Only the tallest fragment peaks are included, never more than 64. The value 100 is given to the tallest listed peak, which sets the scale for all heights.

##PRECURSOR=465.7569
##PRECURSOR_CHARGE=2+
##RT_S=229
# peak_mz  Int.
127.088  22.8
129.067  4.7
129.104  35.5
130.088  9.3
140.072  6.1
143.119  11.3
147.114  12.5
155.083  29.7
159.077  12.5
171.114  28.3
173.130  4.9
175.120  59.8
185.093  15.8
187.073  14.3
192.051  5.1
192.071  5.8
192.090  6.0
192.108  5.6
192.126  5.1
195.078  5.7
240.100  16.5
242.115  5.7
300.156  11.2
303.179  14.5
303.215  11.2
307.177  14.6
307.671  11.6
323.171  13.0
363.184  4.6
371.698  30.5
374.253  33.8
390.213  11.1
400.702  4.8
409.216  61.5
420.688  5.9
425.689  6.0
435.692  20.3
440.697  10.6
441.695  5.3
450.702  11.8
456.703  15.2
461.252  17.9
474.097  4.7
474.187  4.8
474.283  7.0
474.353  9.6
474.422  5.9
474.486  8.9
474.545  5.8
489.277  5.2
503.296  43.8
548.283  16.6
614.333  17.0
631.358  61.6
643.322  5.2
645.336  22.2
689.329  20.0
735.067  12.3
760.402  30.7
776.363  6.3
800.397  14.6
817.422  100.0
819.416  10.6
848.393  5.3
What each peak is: 143.119 [a(2)]; 159.077 [int. GE-CO]; 171.114 [b(2)]; 175.120 [y(1)]; 187.073 [int. GE]; 300.156 [b(3)]; 303.215 [y(2)]; 307.177 [y(5)-H2O 2+]; 307.671 [y(5)-NH3 2+]; 371.698 [y(6)-H2O 2+]; 374.253 [y(3)]; 400.702 [y(7)-NH3 2+]; 409.216 [y(7) 2+]; 503.296 [y(4)]; 614.333 [y(5)-NH3]; 631.358 [y(5)]; 760.402 [y(6)]; 800.397 [y(7)-NH3]; 817.422 [y(7)]
Match: LGEQEAKR
Match confidence: almost certain
Molecular formula: C38H67N13O14
Calculated monoisotopic mass: 929.4930 Da
Share of listed intensity explained: 54%
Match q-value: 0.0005
From protein: Importin subunit alpha-5 (KPNA1, P52294)
Position in protein: 453-460
Species: Homo sapiens
Precursor neutral mass: 929.499 Da

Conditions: Organism of origin: Homo sapiens. Recorded for this sample: strain: HEK293T; material: cells; treatment: mitomycin C; dose: 100 ng/ml; time: 24 h; extract: tandem affinity purification (streptavidin and S-protein beads). Protein digestion was performed with trypsin. Instrument: Q Exactive, HCD.